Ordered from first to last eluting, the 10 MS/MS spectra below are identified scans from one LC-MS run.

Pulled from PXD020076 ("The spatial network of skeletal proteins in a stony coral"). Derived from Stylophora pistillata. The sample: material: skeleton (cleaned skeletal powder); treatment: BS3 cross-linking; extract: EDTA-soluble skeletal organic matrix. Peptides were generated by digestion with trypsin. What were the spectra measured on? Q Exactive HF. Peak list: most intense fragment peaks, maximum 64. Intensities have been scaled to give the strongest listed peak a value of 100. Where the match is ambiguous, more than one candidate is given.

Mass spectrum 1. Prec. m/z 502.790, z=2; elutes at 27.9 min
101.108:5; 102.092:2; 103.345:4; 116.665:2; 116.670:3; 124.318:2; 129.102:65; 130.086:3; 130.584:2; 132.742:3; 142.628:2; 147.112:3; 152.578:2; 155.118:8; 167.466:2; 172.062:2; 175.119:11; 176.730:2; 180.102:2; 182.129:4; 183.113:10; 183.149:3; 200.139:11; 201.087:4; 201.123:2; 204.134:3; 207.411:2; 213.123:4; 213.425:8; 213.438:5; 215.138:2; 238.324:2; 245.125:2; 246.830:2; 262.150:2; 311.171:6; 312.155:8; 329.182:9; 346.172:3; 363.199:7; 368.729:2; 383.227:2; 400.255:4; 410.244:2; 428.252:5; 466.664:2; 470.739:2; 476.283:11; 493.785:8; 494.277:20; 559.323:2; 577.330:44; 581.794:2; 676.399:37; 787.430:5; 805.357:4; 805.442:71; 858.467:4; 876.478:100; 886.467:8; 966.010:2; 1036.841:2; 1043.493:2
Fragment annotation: 175.119: y1 | 262.150: y2 | 363.199: y3 | 476.283: y4 | 577.330: y5 | 676.399: y6 | 805.442: y7 | 876.478: y8 | 200.139: b2 | 329.182: b3 | 428.252: b4 | 245.125: y2-NH3 | 346.172: y3-NH3 | 559.323: y5-H2O | 787.430: y7-H2O | 858.467: y8-H2O | 182.129: b2-H2O | 183.113: b2-NH3 | 311.171: b3-H2O | 312.155: b3-NH3 | 410.244: b4-H2O | 101.108: a1 | 400.255: a4 | 493.785: precursor-H2O++ | 494.277: precursor-NH3++ | 201.087: int. AE | 201.123: int. VT | 215.138: int. TI
Matches:
1. KAEVTITSR - 99%
Bonds covered: 8 of 8
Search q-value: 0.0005
From protein: MAM and LDL-receptor class A domain-containing protein 1 (M1TA72)

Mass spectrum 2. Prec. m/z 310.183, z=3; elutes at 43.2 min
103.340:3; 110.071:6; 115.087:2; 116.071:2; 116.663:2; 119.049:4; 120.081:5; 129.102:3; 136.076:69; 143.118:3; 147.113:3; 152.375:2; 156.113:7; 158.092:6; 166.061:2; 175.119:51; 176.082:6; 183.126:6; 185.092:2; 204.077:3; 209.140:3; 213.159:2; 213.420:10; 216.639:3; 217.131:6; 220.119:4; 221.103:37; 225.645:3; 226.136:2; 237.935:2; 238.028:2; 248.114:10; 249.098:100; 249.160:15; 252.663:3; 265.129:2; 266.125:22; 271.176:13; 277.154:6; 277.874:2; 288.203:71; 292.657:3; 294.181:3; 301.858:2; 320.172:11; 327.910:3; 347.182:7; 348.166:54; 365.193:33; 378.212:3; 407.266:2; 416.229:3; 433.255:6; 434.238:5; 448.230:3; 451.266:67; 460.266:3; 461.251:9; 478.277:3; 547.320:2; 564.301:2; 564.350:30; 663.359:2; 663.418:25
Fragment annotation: 175.119: y1 | 288.203: y2 | 451.266: y3 | 226.136: y3++ | 564.350: y4 | 663.418: y5 | 266.125: b2 | 365.193: b3 | 478.277: b4 | 158.092: y1-NH3 | 271.176: y2-NH3 | 433.255: y3-H2O | 434.238: y3-NH3 | 547.320: y4-NH3 | 248.114: b2-H2O | 249.098: b2-NH3 | 347.182: b3-H2O | 348.166: b3-NH3 | 460.266: b4-H2O | 461.251: b4-NH3 | 213.159: int. VL | 249.160: int. LY-CO | 277.154: int. LY | 110.071: imm H | 136.076: imm Y
Matches:
1. QHVLYIR - 98%
Bonds covered: 5 of 6
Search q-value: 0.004
From protein: Protocadherin Fat 4 (FAT4, A0A2B4T2G2)

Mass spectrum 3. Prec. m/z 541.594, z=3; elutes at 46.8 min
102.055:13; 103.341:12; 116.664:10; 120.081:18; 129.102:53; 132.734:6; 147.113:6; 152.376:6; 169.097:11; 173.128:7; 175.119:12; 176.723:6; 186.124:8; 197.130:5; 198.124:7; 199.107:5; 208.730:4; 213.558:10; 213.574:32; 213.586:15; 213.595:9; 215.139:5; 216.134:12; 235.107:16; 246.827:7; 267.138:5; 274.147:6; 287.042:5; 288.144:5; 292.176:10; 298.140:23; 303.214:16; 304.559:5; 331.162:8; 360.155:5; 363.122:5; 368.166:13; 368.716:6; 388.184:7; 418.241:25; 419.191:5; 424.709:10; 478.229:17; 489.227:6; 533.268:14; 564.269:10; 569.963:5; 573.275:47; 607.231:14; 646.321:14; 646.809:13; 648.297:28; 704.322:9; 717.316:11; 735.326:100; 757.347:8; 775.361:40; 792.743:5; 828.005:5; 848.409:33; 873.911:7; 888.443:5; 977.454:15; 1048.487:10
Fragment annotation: 147.113: y1 | 303.214: y2 | 418.241: y3 | 533.268: y4 | 267.138: y4++ | 648.297: y5 | 735.326: y6 | 368.166: y6++ | 848.409: y7 | 424.709: y7++ | 977.454: y8 | 489.227: y8++ | 1048.487: y9 | 573.275: y10++ | 646.809: y11++ | 704.322: y12++ | 216.134: b2 | 331.162: b3 | 478.229: b4 | 288.144: b5++ | 646.321: b6 | 775.361: b7 | 388.184: b7++ | 888.443: b8 | 129.102: y1-H2O | 717.316: y6-H2O | 564.269: y10-H2O++ | 198.124: b2-H2O | 199.107: b2-NH3 | 757.347: b7-H2O | 169.097: int. PA | 298.140: int. PAE | 360.155: int. DFP | 102.055: imm E | 120.081: imm F
Matches:
1. SKDFPAEISDDDRK - 99%
Bonds covered: 12 of 13
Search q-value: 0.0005
From protein: Uncharacterized protein (AWC38_SpisGene4534, A0A2B4SQ90)

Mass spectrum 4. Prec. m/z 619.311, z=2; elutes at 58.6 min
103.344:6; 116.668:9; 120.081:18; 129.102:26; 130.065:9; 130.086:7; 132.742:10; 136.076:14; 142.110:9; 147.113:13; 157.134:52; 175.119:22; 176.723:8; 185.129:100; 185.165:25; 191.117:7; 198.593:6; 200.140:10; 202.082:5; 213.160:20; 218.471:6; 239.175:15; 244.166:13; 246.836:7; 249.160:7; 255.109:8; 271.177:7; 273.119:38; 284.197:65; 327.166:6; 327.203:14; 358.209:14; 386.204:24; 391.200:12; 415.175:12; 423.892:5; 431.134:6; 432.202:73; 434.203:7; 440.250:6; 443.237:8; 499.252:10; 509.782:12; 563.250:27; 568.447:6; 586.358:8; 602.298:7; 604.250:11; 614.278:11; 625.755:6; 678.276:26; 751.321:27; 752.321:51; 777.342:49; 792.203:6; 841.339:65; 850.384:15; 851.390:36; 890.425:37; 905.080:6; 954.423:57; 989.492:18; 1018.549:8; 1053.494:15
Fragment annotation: 147.113: y1 | 244.166: y2 | 391.200: y3 | 563.250: y5 | 678.276: y6 | 841.339: y7 | 954.423: y8 | 1053.494: y9 | 185.129: b2 | 284.197: b3 | 129.102: y1-H2O | 130.086: y1-NH3 | 327.203: y3-CH4SO | 499.252: y5-CH4SO | 614.278: y6-CH4SO | 777.342: y7-CH4SO | 890.425: y8-CH4SO | 989.492: y9-CH4SO | 157.134: a2 | 185.165: int. LV-CO | 213.160: int. LV | 136.076: imm Y
Matches:
1. ALVLYDGDM(+15.99)PK - 99%
Bonds covered: 8 of 10
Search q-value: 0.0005

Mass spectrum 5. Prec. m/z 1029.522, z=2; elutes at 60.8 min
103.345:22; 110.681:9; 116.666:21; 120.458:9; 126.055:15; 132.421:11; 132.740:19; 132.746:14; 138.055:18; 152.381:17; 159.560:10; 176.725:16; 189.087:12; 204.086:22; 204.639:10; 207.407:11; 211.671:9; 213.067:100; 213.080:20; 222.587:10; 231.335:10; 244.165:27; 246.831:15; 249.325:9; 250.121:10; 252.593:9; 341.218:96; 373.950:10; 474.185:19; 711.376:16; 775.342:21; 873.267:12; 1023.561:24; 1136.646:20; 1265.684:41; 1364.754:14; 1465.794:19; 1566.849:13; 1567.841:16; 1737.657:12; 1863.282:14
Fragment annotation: 244.165: y2 | 341.218: y3 | 711.376: y6 | 1023.561: y9 | 1136.646: y10 | 1265.684: y11 | 1364.754: y12 | 1465.794: y13 | 1566.849: y14 | 189.087: b2 | 474.185: b5-H2O | 775.342: b8-H2O | 1567.841: y14 isotope
Matches:
1. TSSSETTVEINVVNQQPPK - 99%
Bonds covered: 10 of 18
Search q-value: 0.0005
From protein: Protocadherin fat-like protein (M1SUQ8)

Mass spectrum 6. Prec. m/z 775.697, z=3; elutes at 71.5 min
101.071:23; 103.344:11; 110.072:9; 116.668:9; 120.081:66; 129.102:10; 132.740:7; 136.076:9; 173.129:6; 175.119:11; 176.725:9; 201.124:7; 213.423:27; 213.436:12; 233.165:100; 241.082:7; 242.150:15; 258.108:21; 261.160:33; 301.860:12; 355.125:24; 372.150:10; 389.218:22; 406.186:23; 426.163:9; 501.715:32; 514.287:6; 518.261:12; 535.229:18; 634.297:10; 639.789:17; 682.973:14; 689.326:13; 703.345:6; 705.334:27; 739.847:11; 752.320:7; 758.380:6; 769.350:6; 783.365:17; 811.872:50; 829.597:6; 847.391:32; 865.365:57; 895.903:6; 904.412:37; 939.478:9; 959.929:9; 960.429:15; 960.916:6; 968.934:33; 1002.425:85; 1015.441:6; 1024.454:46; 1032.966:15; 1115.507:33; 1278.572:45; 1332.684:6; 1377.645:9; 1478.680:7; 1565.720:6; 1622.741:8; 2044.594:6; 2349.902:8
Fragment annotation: 175.119: y1 | 406.186: y3 | 535.229: y4 | 634.297: y5 | 705.334: y6 | 865.365: y7 | 1002.425: y8 | 501.715: y8++ | 1115.507: y9 | 1278.572: y10 | 639.789: y10++ | 1377.645: y11 | 689.326: y11++ | 1478.680: y12 | 739.847: y12++ | 1565.720: y13 | 783.365: y13++ | 1622.741: y14 | 811.872: y14++ | 904.412: y16++ | 968.934: y17++ | 1032.966: y18++ | 261.160: b2 | 389.218: b3 | 518.261: b4 | 703.345: b6 | 847.391: b8 | 895.903: y16-NH3++ | 959.929: y17-H2O++ | 960.429: y17-NH3++ | 1024.454: y18-NH3++ | 233.165: a2 | 173.129: int. TV-CO | 201.124: int. TV | 242.150: int. LQ | 258.108: int. QE | 372.150: int. QEN | 101.071: imm Q | 110.072: imm H | 120.081: imm F | 136.076: imm Y
Matches:
1. FLQENAGSTVYLHC(+57.02)AVEAC(+57.02)R - 99%
Bonds covered: 16 of 19
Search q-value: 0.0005
From protein: CUB and zona pellucida-like domain-containing protein 1 (CUZD1, A0A2B4REH0)

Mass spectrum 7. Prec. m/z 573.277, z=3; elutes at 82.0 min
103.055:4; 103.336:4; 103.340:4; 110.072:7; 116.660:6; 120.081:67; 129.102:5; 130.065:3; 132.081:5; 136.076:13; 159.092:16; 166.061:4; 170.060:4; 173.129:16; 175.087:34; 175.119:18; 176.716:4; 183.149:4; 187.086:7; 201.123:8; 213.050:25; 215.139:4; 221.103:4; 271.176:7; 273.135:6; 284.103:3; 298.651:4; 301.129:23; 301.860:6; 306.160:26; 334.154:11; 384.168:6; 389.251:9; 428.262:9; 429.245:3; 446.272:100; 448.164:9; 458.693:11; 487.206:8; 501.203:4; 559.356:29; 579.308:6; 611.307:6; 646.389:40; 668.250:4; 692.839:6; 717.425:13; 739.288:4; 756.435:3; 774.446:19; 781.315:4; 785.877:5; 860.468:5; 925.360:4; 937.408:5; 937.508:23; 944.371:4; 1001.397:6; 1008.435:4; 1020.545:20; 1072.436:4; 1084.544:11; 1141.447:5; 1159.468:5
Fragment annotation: 175.119: y1 | 389.251: y3 | 446.272: y4 | 559.356: y5 | 646.389: y6 | 717.425: y7 | 774.446: y8 | 937.508: y9 | 1084.544: y10 | 611.307: y11++ | 692.839: y12++ | 785.877: y13++ | 334.154: b2 | 781.315: b5 | 944.371: b6 | 1001.397: b7 | 501.203: b7++ | 1072.436: b8 | 1159.468: b9 | 271.176: y2-NH3 | 428.262: y4-H2O | 429.245: y4-NH3 | 756.435: y8-H2O | 1020.545: y10-CH4SO | 579.308: y11-CH4SO++ | 1008.435: b8-CH4SO | 1141.447: b9-H2O | 306.160: a2 | 173.129: int. SI-CO | 201.123: int. SI | 215.139: int. TL | 273.135: int. YH-CO | 301.129: int. YH | 448.164: int. YHM(+15.99) | 487.206: int. WYH | 110.072: imm H | 120.081: imm F | 136.076: imm Y | 159.092: imm W
Matches:
1. FWYHM(+15.99)YGASIGTLR - 99%
Bonds covered: 12 of 13
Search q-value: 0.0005

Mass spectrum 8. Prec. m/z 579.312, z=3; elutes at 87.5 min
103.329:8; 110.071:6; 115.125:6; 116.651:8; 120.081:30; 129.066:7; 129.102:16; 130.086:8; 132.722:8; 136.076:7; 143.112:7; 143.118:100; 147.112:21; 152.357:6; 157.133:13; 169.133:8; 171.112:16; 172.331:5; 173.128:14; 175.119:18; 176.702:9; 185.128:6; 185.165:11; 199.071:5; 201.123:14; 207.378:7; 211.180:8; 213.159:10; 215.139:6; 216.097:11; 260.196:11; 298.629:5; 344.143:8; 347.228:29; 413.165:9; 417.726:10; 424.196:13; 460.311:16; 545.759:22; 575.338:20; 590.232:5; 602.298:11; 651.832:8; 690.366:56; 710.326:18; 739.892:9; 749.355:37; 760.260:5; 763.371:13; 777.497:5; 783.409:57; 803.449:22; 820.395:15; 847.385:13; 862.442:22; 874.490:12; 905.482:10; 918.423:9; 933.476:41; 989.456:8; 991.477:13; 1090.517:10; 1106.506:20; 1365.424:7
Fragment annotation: 147.112: y1 | 260.196: y2 | 347.228: y3 | 460.311: y4 | 575.338: y5 | 690.366: y6 | 803.449: y7 | 874.490: y8 | 739.892: y13++ | 783.409: y14++ | 171.112: b2 | 749.355: b7 | 862.442: b8 | 933.476: b9 | 129.102: y1-H2O | 130.086: y1-NH3 | 143.118: a2 | 905.482: a9 | 157.133: int. IA-CO | 173.128: int. IS-CO | 185.128: int. IA | 201.123: int. IS | 344.143: int. LDD | 136.076: imm Y
Matches:
1. GISYRGDIALDDISLK - 99%
Bonds covered: 11 of 15
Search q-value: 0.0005
From protein: MAM and LDL-receptor class A domain-containing protein 1 (MALRD1, A0A2B4S394)

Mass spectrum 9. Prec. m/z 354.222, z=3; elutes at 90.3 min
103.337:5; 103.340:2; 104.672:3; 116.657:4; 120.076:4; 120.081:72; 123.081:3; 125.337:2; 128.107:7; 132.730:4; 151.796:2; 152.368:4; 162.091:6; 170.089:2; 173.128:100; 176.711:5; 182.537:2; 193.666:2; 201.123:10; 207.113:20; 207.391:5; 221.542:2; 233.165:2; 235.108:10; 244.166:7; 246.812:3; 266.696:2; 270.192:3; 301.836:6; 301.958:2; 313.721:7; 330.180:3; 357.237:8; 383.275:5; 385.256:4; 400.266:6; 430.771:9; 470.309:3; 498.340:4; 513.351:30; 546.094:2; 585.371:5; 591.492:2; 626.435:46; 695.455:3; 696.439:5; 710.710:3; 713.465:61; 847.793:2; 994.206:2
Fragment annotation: 244.166: y2 | 400.266: y3 | 513.351: y4 | 626.435: y5 | 313.721: y5++ | 713.465: y6 | 357.237: y6++ | 430.771: y7++ | 201.123: b2 | 695.455: y6-H2O | 696.439: y6-NH3 | 330.180: b3-H2O | 173.128: a2 | 207.113: int. FS-CO | 235.108: int. FS | 270.192: int. LR | 383.275: int. LLR | 470.309: int. SLLR | 120.081: imm F
Matches:
1. SLFSLLRPK - 99%
Bonds covered: 6 of 8
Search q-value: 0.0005
From protein: Vitellogenin (AWC38_SpisGene2954, A0A2B4SSW5)

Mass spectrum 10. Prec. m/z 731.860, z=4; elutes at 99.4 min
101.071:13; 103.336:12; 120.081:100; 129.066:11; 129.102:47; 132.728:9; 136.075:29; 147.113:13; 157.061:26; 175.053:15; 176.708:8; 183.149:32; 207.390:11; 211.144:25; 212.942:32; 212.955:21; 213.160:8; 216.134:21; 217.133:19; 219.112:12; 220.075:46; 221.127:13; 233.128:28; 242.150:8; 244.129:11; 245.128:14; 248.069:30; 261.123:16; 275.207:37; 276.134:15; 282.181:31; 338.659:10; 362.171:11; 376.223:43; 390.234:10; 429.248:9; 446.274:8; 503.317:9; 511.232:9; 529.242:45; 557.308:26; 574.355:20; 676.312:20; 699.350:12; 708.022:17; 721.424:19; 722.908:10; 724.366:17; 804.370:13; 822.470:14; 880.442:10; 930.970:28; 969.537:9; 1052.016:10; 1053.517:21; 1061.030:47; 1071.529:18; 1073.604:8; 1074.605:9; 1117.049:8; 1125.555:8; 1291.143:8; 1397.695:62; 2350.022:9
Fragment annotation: 147.113: y1 | 275.207: y2 | 390.234: y3 | 503.317: y4 | 574.355: y5 | 721.424: y6 | 822.470: y7 | 969.537: y8 | 1397.695: y12 | 699.350: y12++ | 880.442: y15++ | 930.970: y16++ | 1061.030: y18++ | 248.069: b2 | 529.242: b5 | 676.312: b6 | 804.370: b7 | 129.102: y1-H2O | 1052.016: y18-H2O++ | 511.232: b5-H2O | 220.075: a2 | 183.149: int. PL-CO | 211.144: int. PL | 216.134: int. SK | 219.112: int. AF | 233.128: int. PY-CO | 244.129: int. DK | 261.123: int. PY | 276.134: int. FQ | 282.181: int. PLA | 362.171: int. PYT | 429.248: int. PLAF | 557.308: int. PLAFQ | 724.366: int. PYTFSK | 101.071: imm Q | 120.081: imm F | 136.075: imm Y
Matches:
1. C(+57.02)SPLAFQPYTFSKPDSEFTFAIDKK - 99%
Bonds covered: 15 of 24
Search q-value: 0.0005
From protein: Contactin-associated protein-like 2 (Cntnap2, A0A2B4SVV2)